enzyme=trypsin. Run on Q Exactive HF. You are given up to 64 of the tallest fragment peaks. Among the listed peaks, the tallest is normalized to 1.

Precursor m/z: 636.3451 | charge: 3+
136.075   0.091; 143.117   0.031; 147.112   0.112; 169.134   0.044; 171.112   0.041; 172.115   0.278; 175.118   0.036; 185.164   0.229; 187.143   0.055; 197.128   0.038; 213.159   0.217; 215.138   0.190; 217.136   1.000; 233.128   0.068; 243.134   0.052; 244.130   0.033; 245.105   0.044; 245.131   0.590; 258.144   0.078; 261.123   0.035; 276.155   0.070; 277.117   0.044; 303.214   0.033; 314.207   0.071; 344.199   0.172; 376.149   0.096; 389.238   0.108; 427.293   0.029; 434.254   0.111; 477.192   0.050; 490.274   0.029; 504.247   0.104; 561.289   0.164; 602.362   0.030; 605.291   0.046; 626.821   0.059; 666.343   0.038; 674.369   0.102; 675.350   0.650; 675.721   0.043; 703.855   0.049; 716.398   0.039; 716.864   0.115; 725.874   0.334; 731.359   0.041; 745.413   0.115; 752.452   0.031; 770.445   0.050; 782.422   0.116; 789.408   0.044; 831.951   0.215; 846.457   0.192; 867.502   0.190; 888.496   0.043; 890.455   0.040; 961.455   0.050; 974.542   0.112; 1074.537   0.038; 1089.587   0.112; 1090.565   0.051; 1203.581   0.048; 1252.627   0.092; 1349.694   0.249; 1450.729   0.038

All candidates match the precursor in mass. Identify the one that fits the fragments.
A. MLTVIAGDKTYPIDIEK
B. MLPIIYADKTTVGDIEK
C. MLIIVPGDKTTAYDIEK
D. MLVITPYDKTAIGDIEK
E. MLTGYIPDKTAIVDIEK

(D)

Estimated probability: 99%
Peak assignments: {"imm(Y)": 136.08, "int. IG-CO": 143.12, "y1": 147.11, "int. IG": 171.11, "int. LV-CO": 185.16, "int. IT-CO": 187.14, "int. IT-H2O": 197.13, "int. LV": 213.16, "int. IT": 215.14, "a2": 217.14, "int. PY-CO": 233.13, "int. IE": 243.13, "int. DK": 244.13, "b2": 245.13, "y2-H2O": 258.14, "int. PY": 261.12, "y2": 276.16, "int. VIT": 314.21, "b3": 344.20, "int. PYD": 376.15, "y3": 389.24, "int. LVIT": 427.29, "int. PYDK": 504.25, "y5": 561.29, "int. PYDKT": 605.29, "y11 2+": 626.82, "y12-H2O 2+": 666.34, "y6": 674.37, "y12 2+": 675.35, "y13-H2O 2+": 716.86, "y13 2+": 725.87, "y7": 745.41, "y14 2+": 782.42, "y15 2+": 831.95, "y8": 846.46, "y16 2+": 888.50, "y9": 974.54, "y10": 1089.59, "y11": 1252.63, "y12": 1349.69, "y13": 1450.73}